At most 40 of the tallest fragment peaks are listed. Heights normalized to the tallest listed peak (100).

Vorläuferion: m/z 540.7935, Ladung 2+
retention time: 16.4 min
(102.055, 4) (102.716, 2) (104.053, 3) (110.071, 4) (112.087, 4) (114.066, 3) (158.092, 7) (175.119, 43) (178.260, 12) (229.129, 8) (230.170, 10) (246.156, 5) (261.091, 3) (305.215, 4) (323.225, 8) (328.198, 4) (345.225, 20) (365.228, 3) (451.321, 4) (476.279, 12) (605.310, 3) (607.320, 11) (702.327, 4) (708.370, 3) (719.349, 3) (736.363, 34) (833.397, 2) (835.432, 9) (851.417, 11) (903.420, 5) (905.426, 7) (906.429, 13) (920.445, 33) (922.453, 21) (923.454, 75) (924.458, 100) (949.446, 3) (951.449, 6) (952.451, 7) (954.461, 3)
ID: (+304.21)-GNMEVAR
Chance of being right: 99%
PTMs: a TMTpro tag on the N-terminus
Formula: C38[13C]7H78N12[15N]2O14S
Calculated mass: 1079.5718 Da
Precursor mass error: +0.6 ppm
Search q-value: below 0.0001
Residues whose order the peaks leave open: none
Peak identities: 175.119 (y1 +R), 246.156 (y2 +A), 345.225 (y3 +V), 605.310 (y5 +ME), 719.349 (y6 +N), 476.279 (b2 +(+304.21)-GN), 607.320 (b3 +M), 736.363 (b4 +E), 835.432 (b5 +V), 158.092 (y1-NH3), 229.129 (y2-NH3), 328.198 (y3-NH3), 702.327 (y6-NH3), 708.370 (a4), 102.055 (E immonium), 104.053 (M immonium), 112.087 (R-NH3 immonium), 305.215 (intact tag)

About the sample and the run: Sample source (organism): Mus musculus. Proteolysis was carried out with trypsin. Recorded with HCD fragmentation (instrument: Orbitrap Fusion Lumos).